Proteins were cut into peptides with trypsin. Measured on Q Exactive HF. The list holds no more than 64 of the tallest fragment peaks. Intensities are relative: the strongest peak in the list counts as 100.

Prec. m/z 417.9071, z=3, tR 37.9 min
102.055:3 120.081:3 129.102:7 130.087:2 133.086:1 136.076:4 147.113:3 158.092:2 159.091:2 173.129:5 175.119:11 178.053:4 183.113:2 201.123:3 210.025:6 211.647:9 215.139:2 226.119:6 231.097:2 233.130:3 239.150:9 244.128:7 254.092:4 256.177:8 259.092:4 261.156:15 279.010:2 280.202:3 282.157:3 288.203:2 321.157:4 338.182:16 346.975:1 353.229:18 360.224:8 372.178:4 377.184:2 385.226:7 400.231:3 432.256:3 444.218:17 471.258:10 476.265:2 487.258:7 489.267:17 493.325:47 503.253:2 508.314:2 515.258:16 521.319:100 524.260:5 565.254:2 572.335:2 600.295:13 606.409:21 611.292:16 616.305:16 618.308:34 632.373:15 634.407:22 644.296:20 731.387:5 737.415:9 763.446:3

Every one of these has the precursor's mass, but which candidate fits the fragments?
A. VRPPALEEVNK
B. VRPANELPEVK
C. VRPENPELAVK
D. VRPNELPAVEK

Option: A; peptide: VRPPALEEVNK. Matched b and y ions per candidate: 11 for A, 3 for B, 3 for C and 3 for D.

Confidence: very high
Fragment assignments: {"102.06": "immonium E", "120.08": "b2-NH3(2+)", "129.10": "y1-H2O", "130.09": "y1-NH3", "147.11": "y1", "231.10": "int. EE-CO", "239.15": "b2-NH3", "244.13": "y2-NH3", "256.18": "b2", "259.09": "int. EE", "261.16": "y2", "353.23": "b3", "360.22": "y3", "372.18": "int. LEE", "471.26": "y4-H2O", "489.27": "y4", "493.33": "a5", "521.32": "b5", "600.30": "y5-H2O", "606.41": "a6", "618.31": "y5", "634.41": "b6", "731.39": "y6", "763.45": "b7"}